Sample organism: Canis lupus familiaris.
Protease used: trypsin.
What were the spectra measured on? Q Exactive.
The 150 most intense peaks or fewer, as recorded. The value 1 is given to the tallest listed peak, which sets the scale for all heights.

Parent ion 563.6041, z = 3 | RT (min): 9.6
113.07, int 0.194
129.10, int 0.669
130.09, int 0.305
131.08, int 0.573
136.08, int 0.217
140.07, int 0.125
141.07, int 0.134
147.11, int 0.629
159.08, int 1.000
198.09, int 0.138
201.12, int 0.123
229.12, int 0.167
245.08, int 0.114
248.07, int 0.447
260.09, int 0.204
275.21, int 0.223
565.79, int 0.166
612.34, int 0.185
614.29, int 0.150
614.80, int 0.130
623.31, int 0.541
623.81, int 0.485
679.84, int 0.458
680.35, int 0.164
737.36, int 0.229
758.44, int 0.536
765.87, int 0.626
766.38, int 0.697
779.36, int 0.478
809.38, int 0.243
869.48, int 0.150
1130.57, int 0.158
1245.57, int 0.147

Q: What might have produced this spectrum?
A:
1) ASGDLDEDQPKEEKK	confident

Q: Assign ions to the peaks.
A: 159.08 b2, 766.38 y13^2+ isotope, 129.10 y1-H2O, 147.11 y1, 765.87 y13^2+, 131.08 a2, 623.31 y10^2+, 758.44 y6, 623.81 y10^2+ isotope, 679.84 y11^2+, 130.09 y1-NH3, 809.38 y14^2+, 737.36 y12^2+, 275.21 y2, 260.09 SGD internal, 612.34 PKEEK internal, 229.12 DL internal, 565.79 y9^2+, 680.35 y11^2+ isotope, 1130.57 y9, 614.29 y10-H2O^2+, 869.48 y7-NH3, 198.09 b3-H2O, 141.07 b2-H2O, 201.12 DL-CO internal, 245.08 DE internal

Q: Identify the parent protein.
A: Latent-transforming growth factor beta-binding protein 1 (LTBP1, A0A8P0SBA8), residues 1320 to 1334; number of other genes with the same peptide: 18.

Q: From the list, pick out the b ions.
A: b2.

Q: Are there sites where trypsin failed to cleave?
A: 2, C-terminal to K11 and K14.

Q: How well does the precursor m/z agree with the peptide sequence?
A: The calculated m/z equals 563.6040; accordingly, the error equals +0.2 ppm.